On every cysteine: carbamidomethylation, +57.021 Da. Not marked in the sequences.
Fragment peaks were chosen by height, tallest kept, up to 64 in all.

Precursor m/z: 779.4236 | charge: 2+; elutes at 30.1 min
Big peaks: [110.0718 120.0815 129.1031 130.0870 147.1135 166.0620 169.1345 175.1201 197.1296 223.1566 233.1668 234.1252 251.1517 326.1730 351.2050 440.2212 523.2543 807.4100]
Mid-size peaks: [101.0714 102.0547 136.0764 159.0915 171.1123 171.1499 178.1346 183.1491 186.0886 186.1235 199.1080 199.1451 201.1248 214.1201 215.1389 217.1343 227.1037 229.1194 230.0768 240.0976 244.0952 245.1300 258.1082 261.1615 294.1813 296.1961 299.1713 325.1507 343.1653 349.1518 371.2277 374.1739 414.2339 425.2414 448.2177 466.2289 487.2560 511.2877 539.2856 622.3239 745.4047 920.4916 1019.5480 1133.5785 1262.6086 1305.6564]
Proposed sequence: VPVENVLGQVGDGFK
Posterior probability: 99%
Precursor error: +8.2 ppm | Bonds covered: 12 of 14 | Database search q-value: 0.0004 | Observed mass: 1556.833 Da | Residues the ladder does not order: V1-P2, G8-Q9
Assignments: 101.0714 imm Q | 102.0547 imm E | 120.0815 imm F | 129.1031 y1-H2O | 130.0870 y1-NH3 | 147.1135 y1 | 169.1345 a2 | 171.1123 internal LG | 186.0886 internal GQ | 186.1235 internal NV-CO | 197.1296 b2 | 201.1248 internal VE-CO | 214.1201 internal NV | 229.1194 internal VE | 230.0768 internal GDG | 244.0952 internal EN | 294.1813 y2 | 296.1961 b3 | 299.1713 internal LGQ | 325.1507 internal VEN-H2O | 326.1730 internal PVE | 343.1653 internal VEN | 351.2050 y3 | 425.2414 b4 | 448.2177 y4-H2O | 466.2289 y4 | 511.2877 a5 | 523.2543 y5 | 539.2856 b5 | 622.3239 y6 | 807.4100 y8 | 920.4916 y9 | 1019.5480 y10

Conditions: Species listed for the study: Rattus norvegicus and Clonorchis sinensis. Proteins in urea lysis buffer were acetone precipitated, reduced, alkylated and trypsin digested, then desalted on Strata X SPE. NanoLC (EASY-nLC 1000, C18) coupled to an LTQ Orbitrap Elite, data-dependent top-20 HCD. The sample: time: adult stage. The peptides result from digestion with trypsin. The instrument was LTQ Orbitrap Elite.